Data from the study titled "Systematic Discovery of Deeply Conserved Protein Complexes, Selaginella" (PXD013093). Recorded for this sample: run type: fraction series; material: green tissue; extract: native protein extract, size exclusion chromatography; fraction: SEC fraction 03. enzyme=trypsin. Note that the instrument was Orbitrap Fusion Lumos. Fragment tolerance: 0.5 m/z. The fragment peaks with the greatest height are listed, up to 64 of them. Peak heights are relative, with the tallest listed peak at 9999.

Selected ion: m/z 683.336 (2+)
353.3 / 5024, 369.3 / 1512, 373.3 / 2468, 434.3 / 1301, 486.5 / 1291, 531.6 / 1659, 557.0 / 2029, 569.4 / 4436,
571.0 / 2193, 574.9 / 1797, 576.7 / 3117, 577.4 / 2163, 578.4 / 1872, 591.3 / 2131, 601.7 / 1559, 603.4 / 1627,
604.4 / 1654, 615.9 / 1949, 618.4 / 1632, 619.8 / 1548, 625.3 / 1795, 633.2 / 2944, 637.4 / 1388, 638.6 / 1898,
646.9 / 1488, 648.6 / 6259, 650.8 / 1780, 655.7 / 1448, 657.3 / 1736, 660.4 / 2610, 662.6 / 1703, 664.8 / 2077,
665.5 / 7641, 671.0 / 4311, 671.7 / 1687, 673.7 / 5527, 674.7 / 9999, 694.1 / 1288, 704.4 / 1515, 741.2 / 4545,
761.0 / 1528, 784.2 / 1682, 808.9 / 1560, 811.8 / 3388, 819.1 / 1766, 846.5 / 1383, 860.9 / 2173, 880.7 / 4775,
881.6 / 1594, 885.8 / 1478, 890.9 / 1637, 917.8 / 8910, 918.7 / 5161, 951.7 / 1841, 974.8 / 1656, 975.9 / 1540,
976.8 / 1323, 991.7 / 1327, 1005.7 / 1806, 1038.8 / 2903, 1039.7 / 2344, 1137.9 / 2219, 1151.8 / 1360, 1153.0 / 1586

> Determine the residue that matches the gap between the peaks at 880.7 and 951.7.
The observed gap, 71.0, agrees with the residue mass of alanine (A), 71.0.

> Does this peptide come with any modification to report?
None.

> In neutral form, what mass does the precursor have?
First m/z − 1.00728, then × 2: 1364.657 Da.

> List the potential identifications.
VEVSAFEDVSGAR
Chance of being right: 99%
Not ruled out: -

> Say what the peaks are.
486.5 is b5 | 569.4 is y11 2+ | 604.4 is y6 | 674.7 is parent-H2O 2+ | 880.7 is y8 | 881.6 is y8 isotope | 951.7 is y9 | 1038.8 is y10 | 1039.7 is y10 isotope | 1137.9 is y11

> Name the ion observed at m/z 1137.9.
The ion y11 accounts for m/z 1137.9: the last 11 residues (VSAFEDVSGAR), charge 1+.

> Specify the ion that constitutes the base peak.
Peak m/z 674.7 -> parent-H2O 2+: the whole peptide after loss of water.

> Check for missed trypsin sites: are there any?
No missed sites.